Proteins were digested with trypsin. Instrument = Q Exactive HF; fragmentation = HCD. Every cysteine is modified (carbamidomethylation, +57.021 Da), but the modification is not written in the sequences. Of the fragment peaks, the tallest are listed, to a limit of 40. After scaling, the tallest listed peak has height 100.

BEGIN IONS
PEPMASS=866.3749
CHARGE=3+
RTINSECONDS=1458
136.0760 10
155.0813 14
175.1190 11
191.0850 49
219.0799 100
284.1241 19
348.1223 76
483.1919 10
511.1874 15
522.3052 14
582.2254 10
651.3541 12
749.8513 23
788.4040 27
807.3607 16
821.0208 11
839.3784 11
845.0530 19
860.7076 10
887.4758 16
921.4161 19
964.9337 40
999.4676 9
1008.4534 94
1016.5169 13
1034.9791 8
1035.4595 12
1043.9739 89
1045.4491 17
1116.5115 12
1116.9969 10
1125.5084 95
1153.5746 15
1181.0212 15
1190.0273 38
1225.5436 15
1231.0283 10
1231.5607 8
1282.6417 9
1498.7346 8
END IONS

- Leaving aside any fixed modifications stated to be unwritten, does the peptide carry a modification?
  Yes, modified as follows: oxidation on M1.

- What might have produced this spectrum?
  M[Oxidation]AEYASSLDDSEEHEVHEAYLR
Confidence: almost certain

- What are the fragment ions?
  175.1190 -> y1+ +R; 522.3052 -> y4+ +AYL; 651.3541 -> y5+ +E; 788.4040 -> y6+ +H; 887.4758 -> y7+ +V; 1016.5169 -> y8+ +E; 1153.5746 -> y9+ +H; 749.8513 -> y12++ +SEE; 807.3607 -> y13++ +D; 921.4161 -> y15++ +LD; 964.9337 -> y16++ +S; 1008.4534 -> y17++ +S; 1043.9739 -> y18++ +A; 1125.5084 -> y19++ +Y; 1190.0273 -> y20++ +E; 1225.5436 -> y21++ +A; 219.0799 -> b2+ +M[Oxidation]A; 348.1223 -> b3+ +E; 511.1874 -> b4+ +Y; 582.2254 -> b5+ +A; 1034.9791 -> y18-H2O++; 1035.4595 -> y18-NH3++; 1116.5115 -> y19-H2O++; 1116.9969 -> y19-NH3++; 1181.0212 -> y20-H2O++; 155.0813 -> b2-CH4SO+; 284.1241 -> b3-CH4SO+; 191.0850 -> a2+; 483.1919 -> a4+; 860.7076 -> precursor-NH3+++; 136.0760 -> imm Y

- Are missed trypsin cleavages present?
  None present.

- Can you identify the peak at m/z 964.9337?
  The annotation at m/z 964.9337 is y16++, which stands for the last 16 residues (SLDDSEEHEVHEAYLR), charge 2+.

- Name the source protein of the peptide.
  Direct IAP-binding protein with low pI (LOC118299859, A0A2U9B455), residues 231 to 252 (other genes whose proteins hold it: 1).